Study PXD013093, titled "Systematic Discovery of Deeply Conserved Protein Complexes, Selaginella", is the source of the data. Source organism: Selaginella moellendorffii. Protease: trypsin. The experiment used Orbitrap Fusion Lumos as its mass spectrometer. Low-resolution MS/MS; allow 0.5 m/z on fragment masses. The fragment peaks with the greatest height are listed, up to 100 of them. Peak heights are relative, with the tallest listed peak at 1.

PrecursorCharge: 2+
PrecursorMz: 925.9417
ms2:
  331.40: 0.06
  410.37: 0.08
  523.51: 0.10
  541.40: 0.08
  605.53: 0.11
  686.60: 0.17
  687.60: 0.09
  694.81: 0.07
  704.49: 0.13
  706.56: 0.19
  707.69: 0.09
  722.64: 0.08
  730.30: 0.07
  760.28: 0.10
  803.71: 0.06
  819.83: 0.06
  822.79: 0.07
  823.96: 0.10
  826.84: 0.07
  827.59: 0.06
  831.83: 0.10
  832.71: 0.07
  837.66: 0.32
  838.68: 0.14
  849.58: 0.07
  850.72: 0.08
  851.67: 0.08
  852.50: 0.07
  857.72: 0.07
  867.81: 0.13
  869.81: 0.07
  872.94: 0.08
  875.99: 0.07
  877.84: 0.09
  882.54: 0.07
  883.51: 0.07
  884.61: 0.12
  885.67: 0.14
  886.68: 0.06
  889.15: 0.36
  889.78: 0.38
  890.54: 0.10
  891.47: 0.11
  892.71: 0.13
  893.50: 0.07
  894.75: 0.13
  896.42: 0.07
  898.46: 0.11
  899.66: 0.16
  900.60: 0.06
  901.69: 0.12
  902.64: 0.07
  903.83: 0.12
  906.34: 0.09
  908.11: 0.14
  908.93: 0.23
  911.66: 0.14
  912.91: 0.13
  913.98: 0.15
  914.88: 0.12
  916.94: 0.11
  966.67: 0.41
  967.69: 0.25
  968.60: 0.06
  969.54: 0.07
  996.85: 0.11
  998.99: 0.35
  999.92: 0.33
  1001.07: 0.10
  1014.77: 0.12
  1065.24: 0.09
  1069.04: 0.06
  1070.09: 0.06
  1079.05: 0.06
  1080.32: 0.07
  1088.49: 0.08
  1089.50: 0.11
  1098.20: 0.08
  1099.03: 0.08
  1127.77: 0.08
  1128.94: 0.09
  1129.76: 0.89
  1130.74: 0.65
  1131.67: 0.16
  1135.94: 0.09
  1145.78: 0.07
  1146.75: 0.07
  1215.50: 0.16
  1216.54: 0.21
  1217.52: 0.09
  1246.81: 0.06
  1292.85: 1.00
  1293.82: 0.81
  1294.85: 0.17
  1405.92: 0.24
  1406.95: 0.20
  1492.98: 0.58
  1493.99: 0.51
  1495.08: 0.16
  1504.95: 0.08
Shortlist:
1) STGISLYYEMTEESLK, 99%
Modified residues: none; Molecular formula: C81H127N17O30S; Monoisotopic mass: 1849.8655 Da; Error: +1.8 ppm; Share of listed intensity explained: 48%; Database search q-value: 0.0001; Protein match: Tr-type G domain-containing protein (SELMODRAFT_418246, D8S547); Location: 72-87; Species: Selaginella moellendorffii; Precursor neutral mass: 1849.869 Da; Order not shown by the fragments: S1-G3, S14-K16
Ion assignments:
- y5, 605.53
- y6, 706.56
- y7, 837.66
- y8, 966.67
- y9, 1129.76
- y10, 1292.85
- y11, 1405.92
- y12, 1492.98
- y13^2+, 803.71
- b7, 722.64
- b8, 885.67
- b9, 1014.77
- b10, 1145.78
- b11, 1246.81
- b13, 1504.95
- b6-18, 541.40
- b7-18, 704.49
- b10-18, 1127.77
- a4, 331.40
- a8, 857.72
- y6 iso1, 707.69
- y7 iso1, 838.68
- b8 iso1, 886.68
- y8 iso1, 967.69
- y9 iso1, 1130.74
- y10 iso1, 1293.82
- y11 iso1, 1406.95
- y12 iso1, 1493.99